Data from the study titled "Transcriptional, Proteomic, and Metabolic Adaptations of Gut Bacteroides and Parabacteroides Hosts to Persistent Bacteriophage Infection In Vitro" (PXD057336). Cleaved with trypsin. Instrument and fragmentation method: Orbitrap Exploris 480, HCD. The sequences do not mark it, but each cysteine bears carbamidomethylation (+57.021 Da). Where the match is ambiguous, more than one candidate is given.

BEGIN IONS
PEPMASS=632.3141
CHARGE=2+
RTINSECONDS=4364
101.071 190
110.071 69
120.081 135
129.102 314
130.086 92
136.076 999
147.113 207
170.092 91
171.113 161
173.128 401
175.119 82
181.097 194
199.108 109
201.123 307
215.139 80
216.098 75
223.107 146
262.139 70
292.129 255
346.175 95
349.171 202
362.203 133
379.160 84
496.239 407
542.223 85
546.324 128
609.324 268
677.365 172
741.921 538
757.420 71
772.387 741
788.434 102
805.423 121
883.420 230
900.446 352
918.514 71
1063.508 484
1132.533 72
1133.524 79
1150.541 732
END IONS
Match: ISYQYIFSDK (confidence 99%)
Mods: none
Chemical formula: C60H86N12O18
Monoisotopic mass: 1262.6183 Da
Share of listed intensity explained: 74%
Residues the ladder does not order: none
Annotation: 101.071 -> Imm-Q | 120.081 -> Imm-F | 129.102 -> y_1-H2O | 130.086 -> y_1-NH3 | 136.076 -> Imm-Y | 147.113 -> y_1 | 173.128 -> a_2 | 201.123 -> b_2 | 262.139 -> y_2 | 292.129 -> int. YQ | 346.175 -> b_3-H2O | 349.171 -> y_3 | 379.160 -> int. SYQ | 496.239 -> y_4 | 542.223 -> int. SYQY | 609.324 -> y_5 | 772.387 -> y_6 | 883.420 -> y_7-NH3 | 900.446 -> y_7 | 1063.508 -> y_8 | 1132.533 -> y_9-H2O | 1133.524 -> y_9-NH3 | 1150.541 -> y_9
Likely also present: GGTPTPPKEILQMAISQK (3+), giving 216.098 -> b_3 | 362.203 -> y_3 | 546.324 -> y_5 | 677.365 -> y_6 | 805.423 -> y_7